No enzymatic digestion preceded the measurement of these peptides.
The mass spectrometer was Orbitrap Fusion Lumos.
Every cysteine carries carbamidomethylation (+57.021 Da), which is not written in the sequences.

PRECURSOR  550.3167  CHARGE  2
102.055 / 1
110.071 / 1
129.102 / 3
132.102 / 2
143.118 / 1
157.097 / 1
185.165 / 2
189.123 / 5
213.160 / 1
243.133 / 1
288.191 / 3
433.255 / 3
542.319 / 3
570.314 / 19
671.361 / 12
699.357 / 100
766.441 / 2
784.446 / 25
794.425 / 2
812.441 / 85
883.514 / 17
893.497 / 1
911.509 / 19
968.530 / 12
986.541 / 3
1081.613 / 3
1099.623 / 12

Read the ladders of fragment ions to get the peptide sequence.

The neutral mass is 1098.619 Da for the 2+ precursor at m/z 550.3167.

y series, reading in from the C-terminus, initial value water plus a proton (19.018):
y1 132.102: +113.084 = L/I
y2 189.123: +57.021 = G
y3 288.191: +99.068 = V
Beyond the last y ion, up to the whole peptide (MH+): 811.44 = a stretch of undetermined residues

The b-ion series, read from the N-terminus, with a start of 1.007 (one proton):
b(n) 433.255: +432.248 = a stretch of undetermined residues
b(n) 570.314: +137.059 = H
b(n) 699.357: +129.043 = E
b(n) 812.441: +113.084 = L/I
b(n) 911.509: +99.068 = V
b(n) 968.530: +57.021 = G
MH+ less water exceeds the last b ion by 113.09, corresponding to L/I

These steps get as far as [gap 432.248]HELVGL, leaving the gaps open. L = Leu or Ile.

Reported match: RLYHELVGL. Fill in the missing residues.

RLY weighs 432.249, for the gap of 432.248.
Whole peptide: calculated 1098.619 Da, measured 1098.619.

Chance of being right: 0.99
Interpreted peaks: 132.102 y1, 189.123 y2, 288.191 y3, 433.255 b3, 570.314 b4, 699.357 b5, 812.441 b6, 911.509 b7, 968.530 b8, 794.425 b6-H2O, 893.497 b7-H2O, 542.319 a4, 671.361 a5, 784.446 a6, 883.514 a7, 1099.623 p, 129.102 internal VG-CO, 157.097 internal VG, 185.165 internal LV-CO, 213.160 internal LV, 243.133 internal EL, 102.055 imm(E), 110.071 imm(H)